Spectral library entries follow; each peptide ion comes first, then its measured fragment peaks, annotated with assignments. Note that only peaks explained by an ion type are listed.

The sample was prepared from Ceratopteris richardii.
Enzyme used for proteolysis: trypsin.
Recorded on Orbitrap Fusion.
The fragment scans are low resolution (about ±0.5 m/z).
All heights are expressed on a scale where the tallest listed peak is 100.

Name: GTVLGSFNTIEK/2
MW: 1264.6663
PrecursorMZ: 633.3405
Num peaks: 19
240.08 16 b3-H2O
258.01 10 b3
343.33 7 a4
371.15 21 b4
410.26 7 b5-H2O
490.14 6 y4
504.94 10 y9 2+
554.29 16 y10 2+
604.30 11 y5
624.22 50 precursor-H2O 2+
751.41 14 y6
752.24 6 y6 iso1
776.49 9 b8
838.38 25 y7
839.48 9 y7 iso1
895.42 100 y8
896.38 35 y8 iso1
1008.48 27 y9
1009.48 11 y9 iso1
Match confidence: confident, 99%

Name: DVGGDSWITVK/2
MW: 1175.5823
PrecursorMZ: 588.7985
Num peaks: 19
187.05 14 a2
215.09 13 b2
347.23 12 y3
444.16 5 b5
460.30 6 y4
481.82 10 y9 2+
531.23 4 b6
579.62 23 precursor-H2O 2+
646.33 6 y5
733.42 9 y6
812.36 3 b8-H2O
830.35 10 b8
848.41 5 y7
905.45 10 y8
906.44 5 y8 iso1
962.50 100 y9
963.46 50 y9 iso1
1012.44 5 b10-H2O
1030.41 5 b10
Match confidence: confident, 99%

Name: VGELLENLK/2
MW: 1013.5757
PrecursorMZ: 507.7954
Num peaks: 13
286.06 18 b3
374.15 16 y3
399.10 29 b4
498.47 100 precursor-H2O 2+
616.15 67 y5
617.18 26 y5 iso1
641.21 16 b6
729.21 48 y6
730.23 20 y6 iso1
858.23 20 y7
859.22 12 y7 iso1
915.29 25 y8
916.23 15 y8 iso1
Match confidence: confident, 99%

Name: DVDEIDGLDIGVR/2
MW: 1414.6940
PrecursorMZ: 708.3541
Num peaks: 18
444.19 15 y4
459.01 28 b4
559.13 56 y5
560.11 16 y5 iso1
572.10 33 b5
687.03 28 b6
698.89 42 precursor-H2O 2+
729.20 37 y7
730.19 18 y7 iso1
844.25 100 y8
845.21 38 y8 iso1
857.10 38 b8
858.24 19 b8 iso1
957.33 38 y9
958.30 26 y9 iso1
972.09 16 b9
1085.28 30 b10
1086.27 25 b10 iso1
Match confidence: confident, 99%

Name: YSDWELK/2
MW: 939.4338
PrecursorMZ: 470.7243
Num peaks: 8
251.12 21 b2
260.16 15 y2
461.32 100 precursor-H2O 2+
681.17 16 b5
690.11 65 y5
691.16 22 y5 iso1
777.10 39 y6
778.12 19 y6 iso1
Match confidence: probable, 85%